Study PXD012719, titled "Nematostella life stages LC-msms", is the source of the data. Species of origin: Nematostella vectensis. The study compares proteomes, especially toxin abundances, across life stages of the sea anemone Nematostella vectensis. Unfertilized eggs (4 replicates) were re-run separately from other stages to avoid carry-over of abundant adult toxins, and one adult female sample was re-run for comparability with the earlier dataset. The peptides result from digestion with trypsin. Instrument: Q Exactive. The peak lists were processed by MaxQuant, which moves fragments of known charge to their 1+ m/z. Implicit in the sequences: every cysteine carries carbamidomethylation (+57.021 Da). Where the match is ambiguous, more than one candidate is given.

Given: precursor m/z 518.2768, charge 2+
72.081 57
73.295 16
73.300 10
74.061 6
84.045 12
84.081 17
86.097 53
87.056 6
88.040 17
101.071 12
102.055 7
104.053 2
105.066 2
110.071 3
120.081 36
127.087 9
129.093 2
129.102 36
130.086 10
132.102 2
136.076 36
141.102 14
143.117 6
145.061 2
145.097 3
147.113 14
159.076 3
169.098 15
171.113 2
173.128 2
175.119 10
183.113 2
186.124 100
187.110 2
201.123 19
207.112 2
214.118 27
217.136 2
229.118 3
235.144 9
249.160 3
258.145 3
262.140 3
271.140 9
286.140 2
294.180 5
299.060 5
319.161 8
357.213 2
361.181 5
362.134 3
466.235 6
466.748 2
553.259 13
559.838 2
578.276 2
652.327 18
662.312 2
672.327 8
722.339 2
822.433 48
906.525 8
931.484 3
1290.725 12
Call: NVGIVSFGDK, very strong
Molecular formula: C46H74N12O15
Theoretical neutral mass: 1034.5397 Da
Explained intensity: 64%
Bond coverage: 8 of 9
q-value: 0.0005
Protein: ATP synthase subunit gamma (NEMVEDRAFT_v1g239595, A7RNI6)
Position in protein: 123-132
Species: Nematostella vectensis
Precursor neutral mass: 1034.539 Da
Stretches of unproven order: N1-V2
Ions assigned: 186.12 a2 | 72.08 imm(V) | 86.10 imm(L/I) | 822.43 y8 | 129.10 y1-H2O | 120.08 imm(F) | 214.12 b2 | 652.33 y6 | 88.04 imm(D) | 84.08 imm(K-NH3) | 147.11 y1 | 553.26 y5 | 130.09 y1-NH3 | 271.14 b3 | 319.16 y3 | 143.12 internal GI-CO | 466.24 y4 | 87.06 a1 | 262.14 y2 | 171.11 internal GI | 357.21 internal GIVS